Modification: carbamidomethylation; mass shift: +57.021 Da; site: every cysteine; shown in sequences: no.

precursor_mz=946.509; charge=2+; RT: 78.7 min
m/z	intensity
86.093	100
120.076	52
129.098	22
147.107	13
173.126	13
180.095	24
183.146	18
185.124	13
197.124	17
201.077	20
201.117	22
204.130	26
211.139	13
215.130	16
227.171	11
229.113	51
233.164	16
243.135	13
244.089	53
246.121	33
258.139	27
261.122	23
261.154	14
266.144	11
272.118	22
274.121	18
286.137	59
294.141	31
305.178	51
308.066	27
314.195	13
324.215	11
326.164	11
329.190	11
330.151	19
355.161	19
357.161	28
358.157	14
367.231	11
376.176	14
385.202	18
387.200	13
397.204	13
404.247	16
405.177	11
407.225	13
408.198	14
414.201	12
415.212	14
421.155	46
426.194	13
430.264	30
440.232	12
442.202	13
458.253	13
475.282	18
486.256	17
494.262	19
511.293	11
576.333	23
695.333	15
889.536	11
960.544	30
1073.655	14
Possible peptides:
- DGIIM[+15.9949]CLLAAEITAVTGK: 99%
Mods: oxidation on M5
Theoretical neutral mass: 1890.9795 Da
Matched intensity: 37%
Bonds covered: 8 of 17
Precursor neutral mass: 1891.003 Da
Annotation: 86.093 is Imm-L/I, 286.137 is b3, 305.178 is y3, 421.155 is int(IM[+15.9949]C), 960.544 is y10, 258.139 is a3, 204.130 is y2, 576.333 is y6, 129.098 is y1-18, 272.118 is int(AAE), 385.202 is int(LAAE), 475.282 is y5, 404.247 is y4, 415.212 is int(AEIT), 387.200 is int(CLL), 147.107 is y1, 458.253 is y5-17

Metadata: The proteins had been digested by trypsin.